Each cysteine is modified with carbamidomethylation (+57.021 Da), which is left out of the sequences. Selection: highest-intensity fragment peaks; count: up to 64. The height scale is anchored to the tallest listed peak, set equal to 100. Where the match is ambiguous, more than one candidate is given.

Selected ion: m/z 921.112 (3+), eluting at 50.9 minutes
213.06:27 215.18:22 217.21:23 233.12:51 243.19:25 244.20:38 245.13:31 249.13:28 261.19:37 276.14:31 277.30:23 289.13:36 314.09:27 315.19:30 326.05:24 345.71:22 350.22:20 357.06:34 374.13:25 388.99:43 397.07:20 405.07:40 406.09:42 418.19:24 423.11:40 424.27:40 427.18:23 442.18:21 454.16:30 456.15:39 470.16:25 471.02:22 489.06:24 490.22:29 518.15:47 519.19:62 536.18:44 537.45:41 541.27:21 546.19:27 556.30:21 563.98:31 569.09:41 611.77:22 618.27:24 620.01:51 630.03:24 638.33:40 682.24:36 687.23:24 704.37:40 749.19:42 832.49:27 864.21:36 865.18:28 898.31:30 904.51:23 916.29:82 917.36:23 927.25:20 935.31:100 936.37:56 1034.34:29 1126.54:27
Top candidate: LVNELISAAGTEGMVGGQVADMEAENR (secure, 99%)
Molecular formula: C113H189N33O43S2; Calculated monoisotopic mass: 2760.3058 Da; Share of listed intensity explained: 25%; Cleavages seen: 12 of 26; Protein: Farnesyl diphosphate synthase (ispA, P54383); Organism: Bacillus subtilis; Precursor neutral mass: 2760.314 Da
Fragment matches: 213.06 (b(2)+), 289.13 (y(2)+), 418.19 (y(3)+), 456.15 (b(4)+), 489.06 (y(4)+), 541.27 (a(5)+), 569.09 (b(5)+), 618.27 (y(5)+), 682.24 (b(6)+), 749.19 (y(6)+), 864.21 (y(7)+), 935.31 (y(8)+), 936.37 (y(8)+ iso1), 1034.34 (y(9)+)

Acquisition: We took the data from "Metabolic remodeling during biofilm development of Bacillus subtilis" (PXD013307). The origin of the sample is Bacillus subtilis subsp. subtilis NCIB 3610 = ATCC 6051 = DSM 10. Recorded for this sample: strain: NCIB 3610; material: pellicle biofilm cells; time: 32 h. The sample was digested using trypsin. Fragmentation technique: HCD. Expect fragment mass errors of up to 0.5 m/z.